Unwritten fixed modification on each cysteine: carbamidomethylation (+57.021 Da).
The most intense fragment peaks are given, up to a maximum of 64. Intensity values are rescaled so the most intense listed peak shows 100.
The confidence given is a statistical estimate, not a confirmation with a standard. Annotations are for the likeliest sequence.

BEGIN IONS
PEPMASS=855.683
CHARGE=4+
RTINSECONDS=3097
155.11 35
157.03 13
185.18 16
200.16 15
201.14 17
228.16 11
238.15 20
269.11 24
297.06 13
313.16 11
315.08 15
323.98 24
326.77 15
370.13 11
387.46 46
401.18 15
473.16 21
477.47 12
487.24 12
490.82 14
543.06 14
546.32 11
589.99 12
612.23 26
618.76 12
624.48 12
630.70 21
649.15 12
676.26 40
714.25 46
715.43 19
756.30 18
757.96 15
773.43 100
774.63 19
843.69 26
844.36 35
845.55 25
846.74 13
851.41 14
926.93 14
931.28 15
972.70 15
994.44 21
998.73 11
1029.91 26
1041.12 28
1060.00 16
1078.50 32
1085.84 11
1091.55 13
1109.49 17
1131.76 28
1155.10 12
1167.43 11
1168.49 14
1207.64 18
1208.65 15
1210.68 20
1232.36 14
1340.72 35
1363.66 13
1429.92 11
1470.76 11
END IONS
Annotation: y(7) at 676.26, y(8) +P at 773.43, y(8)(2+) at 387.46, y(9) +A at 844.36, y(10) +Q at 972.70, y(14) at 1340.72, y(19)(2+) at 994.44, b(2) +NL at 228.16, b(3) +S at 315.08, b(6) +YHV at 714.25, b(10) at 1207.64, b(21)(2+) at 1168.49, y(1)-H2O at 157.03, y(8)-NH3 at 756.30, b(3)-H2O at 297.06, b(9)-NH3 at 1091.55, b(25)-H2O(2+) at 1363.66, a(2) at 200.16, b(6)+i at 715.43, b(10)+i at 1208.65
Best hit: NLSYHVHKEVPGAEKFQDPSALQAPGSAGTQR (0.99)
Chemical formula: C149H231N45O48
Theoretical neutral mass: 3418.7018 Da
Protein's organism: Danio rerio
Precursor neutral mass: 3418.703 Da

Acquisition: The sample analysed here came from Danio rerio. Embryos dissociated with collagenase I; exosomes isolated from supernatant by ultracentrifugation; GFP-trap enrichment; nanoLC C18 100 min gradient on Orbitrap Fusion, HCD with ion trap MS2. Enzyme used for proteolysis: trypsin. Instrument used: LTQ Orbitrap. Fragmentation used: HCD. Fragments were measured at unit resolution, so match them within 0.5 m/z.